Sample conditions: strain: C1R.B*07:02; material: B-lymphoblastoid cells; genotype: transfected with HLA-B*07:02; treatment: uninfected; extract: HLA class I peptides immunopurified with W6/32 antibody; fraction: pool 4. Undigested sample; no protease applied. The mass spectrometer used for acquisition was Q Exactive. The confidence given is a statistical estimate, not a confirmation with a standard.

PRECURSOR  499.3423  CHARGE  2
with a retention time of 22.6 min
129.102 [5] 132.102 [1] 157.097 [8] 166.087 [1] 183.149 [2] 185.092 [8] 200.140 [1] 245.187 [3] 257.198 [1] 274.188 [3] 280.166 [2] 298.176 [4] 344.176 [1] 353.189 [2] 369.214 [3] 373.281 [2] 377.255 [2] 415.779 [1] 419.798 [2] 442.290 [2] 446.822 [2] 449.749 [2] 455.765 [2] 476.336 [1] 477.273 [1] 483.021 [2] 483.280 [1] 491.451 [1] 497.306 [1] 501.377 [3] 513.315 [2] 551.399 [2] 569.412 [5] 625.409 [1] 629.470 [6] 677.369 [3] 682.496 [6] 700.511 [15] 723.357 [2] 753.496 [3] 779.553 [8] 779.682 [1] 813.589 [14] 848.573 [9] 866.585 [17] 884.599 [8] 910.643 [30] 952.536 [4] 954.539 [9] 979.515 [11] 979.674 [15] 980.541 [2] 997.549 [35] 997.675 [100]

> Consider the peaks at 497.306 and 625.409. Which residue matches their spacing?
Taking the difference yields 128.103, in agreement with lysine (K), residue mass 128.095.

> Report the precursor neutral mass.
996.670 Da = 2 × (m/z − 1.00728).

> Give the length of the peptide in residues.
The peptide is 9 residues long.

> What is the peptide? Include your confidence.
SPLAKKKLL (99%)

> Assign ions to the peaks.
  132.102 y1
  157.097 a2
  185.092 b2
  245.187 y2
  280.166 b3-H2O
  298.176 b3
  369.214 b4
  373.281 y3
  377.255 b7++
  497.306 b5
  501.377 y4
  625.409 b6
  629.470 y5
  700.511 y6
  753.496 b7
  813.589 y7
  848.573 b8-H2O
  866.585 b8
  910.643 y8
  997.675 precursor

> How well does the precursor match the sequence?
Taking 499.3421 as the calculated m/z, the error equals +0.5 ppm.

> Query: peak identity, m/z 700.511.
For m/z 700.511, the assignment is y6: the last 6 residues (AKKKLL), charge 1+.

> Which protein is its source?
AT-rich interactive domain-containing protein 5A (ARID5A, Q03989), residues 256 to 264 (shared; other genes: 1).

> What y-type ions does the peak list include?
y1, y2, y3, y4, y5, y6, y7 and y8.